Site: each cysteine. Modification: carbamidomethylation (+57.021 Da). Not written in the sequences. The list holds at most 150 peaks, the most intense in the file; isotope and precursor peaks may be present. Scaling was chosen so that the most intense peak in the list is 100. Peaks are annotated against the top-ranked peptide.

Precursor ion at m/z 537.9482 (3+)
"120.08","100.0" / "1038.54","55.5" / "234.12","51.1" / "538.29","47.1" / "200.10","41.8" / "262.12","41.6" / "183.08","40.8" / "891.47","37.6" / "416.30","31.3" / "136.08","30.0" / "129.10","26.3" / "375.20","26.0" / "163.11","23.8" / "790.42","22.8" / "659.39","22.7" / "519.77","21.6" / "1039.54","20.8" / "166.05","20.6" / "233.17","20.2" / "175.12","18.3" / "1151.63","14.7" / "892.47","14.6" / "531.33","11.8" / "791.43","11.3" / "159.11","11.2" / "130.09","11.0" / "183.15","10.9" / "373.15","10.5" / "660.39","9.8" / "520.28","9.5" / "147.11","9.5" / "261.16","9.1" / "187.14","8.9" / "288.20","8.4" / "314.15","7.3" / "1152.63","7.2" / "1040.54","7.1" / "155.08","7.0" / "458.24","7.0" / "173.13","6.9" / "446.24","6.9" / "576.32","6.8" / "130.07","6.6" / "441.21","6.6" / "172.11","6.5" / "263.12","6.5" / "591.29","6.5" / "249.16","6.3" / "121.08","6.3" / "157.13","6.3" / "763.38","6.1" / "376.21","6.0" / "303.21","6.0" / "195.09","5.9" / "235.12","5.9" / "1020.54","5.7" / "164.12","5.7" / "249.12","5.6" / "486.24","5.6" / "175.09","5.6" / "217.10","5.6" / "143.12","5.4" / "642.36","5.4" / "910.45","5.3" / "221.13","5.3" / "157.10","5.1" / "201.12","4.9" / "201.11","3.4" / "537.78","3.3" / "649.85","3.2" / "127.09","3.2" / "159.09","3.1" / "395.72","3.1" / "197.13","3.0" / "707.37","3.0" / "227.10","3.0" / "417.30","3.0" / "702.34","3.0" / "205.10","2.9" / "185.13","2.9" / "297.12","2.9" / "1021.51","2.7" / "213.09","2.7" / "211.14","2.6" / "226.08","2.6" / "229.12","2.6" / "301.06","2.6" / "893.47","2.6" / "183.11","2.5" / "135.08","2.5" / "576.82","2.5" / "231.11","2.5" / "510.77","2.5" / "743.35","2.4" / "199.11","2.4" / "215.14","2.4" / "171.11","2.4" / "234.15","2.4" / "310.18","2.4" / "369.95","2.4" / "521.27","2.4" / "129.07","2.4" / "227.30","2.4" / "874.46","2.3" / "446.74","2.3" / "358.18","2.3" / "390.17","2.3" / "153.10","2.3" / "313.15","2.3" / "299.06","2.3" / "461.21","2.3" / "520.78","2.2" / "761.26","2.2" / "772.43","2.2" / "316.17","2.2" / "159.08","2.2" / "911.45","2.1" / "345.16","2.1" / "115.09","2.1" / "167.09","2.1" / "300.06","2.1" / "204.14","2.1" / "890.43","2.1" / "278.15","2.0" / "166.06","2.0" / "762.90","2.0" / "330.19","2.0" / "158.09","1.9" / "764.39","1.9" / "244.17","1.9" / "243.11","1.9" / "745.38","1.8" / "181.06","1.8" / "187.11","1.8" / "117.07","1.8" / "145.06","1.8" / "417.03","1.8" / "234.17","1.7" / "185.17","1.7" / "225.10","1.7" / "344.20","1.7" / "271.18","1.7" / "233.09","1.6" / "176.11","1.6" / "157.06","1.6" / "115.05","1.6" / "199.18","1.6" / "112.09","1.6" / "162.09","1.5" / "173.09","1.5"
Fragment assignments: 147.11 = y1; 303.21 = y2; 416.30 = y3; 531.33 = y4; 659.39 = y5; 790.42 = y6; 395.72 = y6²⁺; 891.47 = y7; 446.24 = y7²⁺; 1038.54 = y8; 519.77 = y8²⁺; 1151.63 = y9; 576.32 = y9²⁺; 649.85 = y10²⁺; 200.10 = b2; 314.15 = b3; 461.21 = b4; 129.10 = y1-H2O; 130.09 = y1-NH3; 642.36 = y5-NH3; 1020.54 = y8-H2O; 1021.51 = y8-NH3; 510.77 = y8-H2O²⁺; 183.08 = b2-NH3; 297.12 = b3-NH3; 172.11 = a2; 201.12 = internal-DL-CO; 205.10 = internal-TM-CO; 221.13 = internal-FT-CO; 229.12 = internal-DL; 231.11 = internal-FT-H2O; 233.09 = internal-TM; 233.17 = internal-FI-CO; 234.12 = internal-NF-CO; 243.11 = internal-QN; 249.12 = internal-FT; 261.16 = internal-FI; 262.12 = internal-NF; 375.20 = internal-NFI; 390.17 = internal-QNF; 112.09 = immonium R-NH3; 120.08 = immonium F; 121.08 = immonium F 13C; 201.11 = b2 13C; 234.17 = internal-FI-CO 13C; 235.12 = internal-NF-CO 13C; 263.12 = internal-NF 13C; 376.21 = internal-NFI 13C; 417.30 = y3 13C; 520.28 = y8²⁺ 13C; 520.78 = y8²⁺ 13C2; 576.82 = y9²⁺ 13C; 660.39 = y5 13C; 791.43 = y6 13C; 892.47 = y7 13C; 1039.54 = y8 13C; 1040.54 = y8 13C2; 1152.63 = y9 13C
Rank 1: AQNFIFTMQDLRK (99%)
Formula: C72H114N20O20S
Monoisotopic mass: 1610.8239 Da
Protein match: Energy-dependent translational throttle protein EttA (mac1, Q1DEU5)
Protein's organism: Myxococcus xanthus
Neutral mass: 1610.823 Da
Order not fixed by the main ion series: A1-Q2

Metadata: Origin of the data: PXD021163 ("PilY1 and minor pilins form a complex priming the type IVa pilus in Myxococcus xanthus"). The sample under study is from Myxococcus xanthus DK 1622. The sample: strain: DK1622 derivative. Proteins were digested with trypsin. The measurements were made on Q Exactive.